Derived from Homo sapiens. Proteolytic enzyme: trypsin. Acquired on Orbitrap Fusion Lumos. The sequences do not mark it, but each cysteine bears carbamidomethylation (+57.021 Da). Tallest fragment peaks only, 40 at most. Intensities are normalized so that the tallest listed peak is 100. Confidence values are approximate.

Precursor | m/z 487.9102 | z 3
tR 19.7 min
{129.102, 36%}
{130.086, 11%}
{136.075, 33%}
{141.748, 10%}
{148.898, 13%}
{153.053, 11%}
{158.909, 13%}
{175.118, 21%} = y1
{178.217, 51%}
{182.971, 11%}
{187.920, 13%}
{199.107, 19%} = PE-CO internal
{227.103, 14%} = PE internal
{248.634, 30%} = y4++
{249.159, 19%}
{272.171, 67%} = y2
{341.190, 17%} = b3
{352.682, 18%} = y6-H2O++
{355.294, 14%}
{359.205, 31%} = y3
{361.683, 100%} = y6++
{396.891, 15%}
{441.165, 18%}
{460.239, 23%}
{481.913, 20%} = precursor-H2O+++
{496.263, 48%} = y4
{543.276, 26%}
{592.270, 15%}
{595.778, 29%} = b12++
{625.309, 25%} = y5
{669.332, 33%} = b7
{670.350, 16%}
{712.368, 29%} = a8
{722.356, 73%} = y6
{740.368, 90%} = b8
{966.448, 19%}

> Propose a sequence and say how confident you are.
SPRPGSSAPEHSPR
Match probability: 0.99
Other candidates: nothing close

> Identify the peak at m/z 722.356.
That peak, m/z 722.356, is y6: the last 6 residues (PEHSPR), charge 1+.

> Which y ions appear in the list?
y1, y2, y3, y4, y5 and y6.